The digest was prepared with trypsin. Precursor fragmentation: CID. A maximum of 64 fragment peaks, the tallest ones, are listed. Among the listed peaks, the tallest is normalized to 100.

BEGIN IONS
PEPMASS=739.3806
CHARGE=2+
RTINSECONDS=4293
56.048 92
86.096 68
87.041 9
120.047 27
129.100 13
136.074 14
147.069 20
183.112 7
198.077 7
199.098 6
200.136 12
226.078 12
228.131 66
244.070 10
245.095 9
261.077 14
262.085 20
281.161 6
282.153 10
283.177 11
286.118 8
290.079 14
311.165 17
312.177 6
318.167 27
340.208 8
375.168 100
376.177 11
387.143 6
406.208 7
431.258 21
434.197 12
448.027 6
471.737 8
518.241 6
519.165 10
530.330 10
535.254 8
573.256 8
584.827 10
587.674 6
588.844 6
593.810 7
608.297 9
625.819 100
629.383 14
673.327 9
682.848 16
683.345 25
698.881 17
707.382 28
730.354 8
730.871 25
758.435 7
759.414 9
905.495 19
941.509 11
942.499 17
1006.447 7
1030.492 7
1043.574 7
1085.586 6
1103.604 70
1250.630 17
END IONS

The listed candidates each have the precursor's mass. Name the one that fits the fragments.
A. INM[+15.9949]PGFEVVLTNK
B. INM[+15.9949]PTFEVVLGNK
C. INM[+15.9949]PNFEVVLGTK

The answer is B. Matched b and y ions by option: 6 for A, 10 for B and 6 for C.

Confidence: 90%
Annotated peaks: 431.258 y4+, 530.330 y5+, 629.383 y6+, 758.435 y7+, 905.495 y8+, 1103.604 y10+, 1250.630 y11+, 625.819 y11++, 682.848 y12++, 228.131 b2+, 375.168 b3+, 573.256 b5+, 129.100 y1-H2O+, 1085.586 y10-H2O+, 1030.492 b9-NH3+, 200.136 a2+, 707.382 p-CH4SO++, 730.871 p-NH3++, 245.095 int(M[+15.9949]P), 262.085 int(NM[+15.9949]), 86.096 Imm-L/I, 683.345 y12++ isotope